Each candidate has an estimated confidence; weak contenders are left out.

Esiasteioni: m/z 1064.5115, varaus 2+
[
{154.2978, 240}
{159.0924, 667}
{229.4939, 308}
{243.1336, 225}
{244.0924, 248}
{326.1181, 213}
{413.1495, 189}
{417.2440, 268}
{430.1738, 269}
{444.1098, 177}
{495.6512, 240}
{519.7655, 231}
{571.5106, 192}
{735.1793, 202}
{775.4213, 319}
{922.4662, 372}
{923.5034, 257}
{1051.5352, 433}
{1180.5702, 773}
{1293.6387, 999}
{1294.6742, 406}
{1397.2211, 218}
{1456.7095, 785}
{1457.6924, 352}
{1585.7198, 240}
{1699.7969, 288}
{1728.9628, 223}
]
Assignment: LEWNEYLEEFMNIEIR
Probability: 0.99
Elemental formula: C97H142N22O30S
Calculated monoisotopic mass: 2126.9983 Da
Measured neutral mass: 2127.008 Da
Order not shown by the fragments: L1-E2, N4-E5, M11-I13, E14-R16
Peak assignments: 1293.6387 = y10, 1456.7095 = y11, 1180.5702 = y9, 159.0924 = imm W, 1051.5352 = y8, 922.4662 = y7, 775.4213 = y6, 1699.7969 = y13, 430.1738 = int(EWN), 417.2440 = y3, 244.0924 = int(NE), 243.1336 = b2

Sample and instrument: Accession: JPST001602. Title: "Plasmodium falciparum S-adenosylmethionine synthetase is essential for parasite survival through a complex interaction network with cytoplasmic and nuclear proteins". Experimental condition: organism: Plasmodium falciparum; strain: NF54; extract: streptavidin pull-down of biotinylated proteins; method: nanoLC-MS/MS Orbitrap Exploris 480 DDA positive mode. Proteins were digested with trypsin. Peptide fragmentation: HCD.